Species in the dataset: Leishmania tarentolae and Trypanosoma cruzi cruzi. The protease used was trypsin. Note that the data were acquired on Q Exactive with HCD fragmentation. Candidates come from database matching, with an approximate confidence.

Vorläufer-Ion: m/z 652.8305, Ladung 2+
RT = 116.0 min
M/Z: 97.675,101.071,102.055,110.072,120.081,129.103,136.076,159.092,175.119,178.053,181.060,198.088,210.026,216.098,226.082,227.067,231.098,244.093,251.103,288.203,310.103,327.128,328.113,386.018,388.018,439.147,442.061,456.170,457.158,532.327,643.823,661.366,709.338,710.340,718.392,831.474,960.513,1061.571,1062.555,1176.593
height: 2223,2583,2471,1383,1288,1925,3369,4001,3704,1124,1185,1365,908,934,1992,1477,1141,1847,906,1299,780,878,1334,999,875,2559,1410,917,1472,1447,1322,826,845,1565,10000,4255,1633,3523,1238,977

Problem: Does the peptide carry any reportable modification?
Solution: No, none to report.

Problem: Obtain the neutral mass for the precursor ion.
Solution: Using (m/z − 1.00728) × 2, the mass is 1303.646 Da.

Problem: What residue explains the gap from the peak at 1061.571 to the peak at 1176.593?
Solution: Spacing 115.022 -> aspartate (D), residue mass 115.027.

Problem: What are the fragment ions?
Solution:
* 101.071 = a1
* 102.055 = imm E
* 175.119 = y1
* 216.098 = a2
* 226.082 = b2-H2O
* 227.067 = b2-NH3
* 231.098 = TE internal
* 244.093 = b2
* 288.203 = y2
* 327.128 = b3-H2O
* 328.113 = b3-NH3
* 456.170 = b4-H2O
* 457.158 = b4-NH3
* 532.327 = y4
* 643.823 = precursor-H2O^2+
* 661.366 = y5
* 718.392 = y6
* 831.474 = y7
* 960.513 = y8
* 1061.571 = y9
* 1176.593 = y10

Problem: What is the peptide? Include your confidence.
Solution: QDTELGEMLLR (firm, 99%)

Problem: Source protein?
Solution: Sm protein F (LtaPh_3544800, A0A640KUD7, Leishmania tarentolae), residues 52 to 62.